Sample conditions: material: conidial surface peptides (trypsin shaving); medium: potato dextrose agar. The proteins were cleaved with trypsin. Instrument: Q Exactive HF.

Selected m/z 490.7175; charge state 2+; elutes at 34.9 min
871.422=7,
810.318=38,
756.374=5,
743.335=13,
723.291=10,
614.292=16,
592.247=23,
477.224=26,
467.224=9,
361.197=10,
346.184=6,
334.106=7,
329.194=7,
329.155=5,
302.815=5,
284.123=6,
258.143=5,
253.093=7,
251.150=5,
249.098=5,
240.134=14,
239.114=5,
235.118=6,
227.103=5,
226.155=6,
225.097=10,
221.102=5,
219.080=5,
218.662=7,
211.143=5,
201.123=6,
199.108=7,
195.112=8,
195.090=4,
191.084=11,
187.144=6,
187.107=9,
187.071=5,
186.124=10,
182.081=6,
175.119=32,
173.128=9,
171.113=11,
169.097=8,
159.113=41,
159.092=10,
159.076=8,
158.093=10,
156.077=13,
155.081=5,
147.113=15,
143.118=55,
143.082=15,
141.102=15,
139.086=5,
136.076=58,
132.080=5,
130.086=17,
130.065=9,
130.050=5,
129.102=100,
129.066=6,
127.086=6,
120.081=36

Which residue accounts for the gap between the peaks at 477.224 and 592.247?
Gap 115.023: aspartate (D), residue mass 115.027.

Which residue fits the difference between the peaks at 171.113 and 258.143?
Here the gap is 87.030, a match for serine (S) with its residue mass of 87.032.

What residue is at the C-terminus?
R, arginine.

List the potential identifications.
{"GISMDMNGR": "high"}

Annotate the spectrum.
y1: 175.119
y3: 346.184
y4: 477.224
y4++: 239.114
y5: 592.247
y6: 723.291
y7: 810.318
b2: 171.113
b3: 258.143
y1-NH3: 158.093
y3-NH3: 329.155
b3-H2O: 240.134
a2: 143.118
int. SMD: 334.106

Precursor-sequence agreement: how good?
Theory gives m/z 490.7180; the error is then -1.1 ppm.

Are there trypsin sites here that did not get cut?
Zero missed sites.

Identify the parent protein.
Galactose oxidase (IFM53868_09453, A0ABQ1BEC1, Aspergillus udagawae), residues 285 to 293; the same sequence is also encoded elsewhere (other genes: 5).